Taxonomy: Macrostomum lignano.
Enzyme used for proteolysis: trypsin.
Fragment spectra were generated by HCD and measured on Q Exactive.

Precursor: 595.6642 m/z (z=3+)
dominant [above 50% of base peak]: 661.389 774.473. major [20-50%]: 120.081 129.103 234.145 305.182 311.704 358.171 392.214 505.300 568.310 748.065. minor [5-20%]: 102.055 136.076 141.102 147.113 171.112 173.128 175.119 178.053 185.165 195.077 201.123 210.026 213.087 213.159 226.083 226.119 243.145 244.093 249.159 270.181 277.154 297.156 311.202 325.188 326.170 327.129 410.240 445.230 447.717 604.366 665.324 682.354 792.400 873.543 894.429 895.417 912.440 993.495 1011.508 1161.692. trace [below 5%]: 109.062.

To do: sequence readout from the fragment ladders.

The precursor at m/z 595.6642, charge 3+, has a neutral mass of 1783.971 Da.

For the y series, read from the C-terminus and start from water plus a proton (19.018):
y1 147.113: +128.095 = K
y2 234.145: +87.032 = S
y3 305.182: +71.037 = A
y4 392.214: +87.032 = S
y5 505.300: +113.086 = L/I
y6 604.366: +99.066 = V
y7 661.389: +57.023 = G
y8 774.473: +113.084 = L/I
y9 873.543: +99.070 = V
Between the last y ion and the whole peptide (MH+): 911.44 = a stretch that the mass alone does not identify

b series read N-terminus first; origin at a proton (1.007):
b2 243.145: +242.138 = a gap that fits E + L/I, or K + N (order open)
b3 358.171: +115.026 = D
b5 568.310: +210.139 = a gap that fits L/I + P (order open)
b6 682.354: +114.044 = N
b8 912.440: +230.086 = a gap that fits E + T (order open)
b9 1011.508: +99.068 = V

These singly charged ions give only part of the sequence: [242.138 Da]D[210.139 Da]N[230.086 Da]VLGVLSASK. L is written for L/I.

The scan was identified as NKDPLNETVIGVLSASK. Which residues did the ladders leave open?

242.138 = NK (calculated 242.138)
210.139 = PL (calculated 210.137)
230.086 = ET (calculated 230.090)
Peptide mass: 1783.968 Da (calculated).

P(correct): 0.99
Annotated peaks:
147.113 y1
234.145 y2
305.182 y3
392.214 y4
505.300 y5
604.366 y6
661.389 y7
774.473 y8
873.543 y9
243.145 b2
358.171 b3
568.310 b5
682.354 b6
912.440 b8
1011.508 b9
129.103 y1-H2O
109.062 y2-NH3^2
226.119 b2-NH3
665.324 b6-NH3
894.429 b8-H2O
895.417 b8-NH3
447.717 b8-H2O^2
993.495 b9-H2O
171.112 internal IG
173.128 internal TV-CO
185.165 internal VI-CO
201.123 internal TV
213.087 internal DP
213.159 internal VI
226.083 internal NE-H2O
244.093 internal NE
270.181 internal VIG
325.188 internal PLN
326.170 internal DPL
102.055 E immonium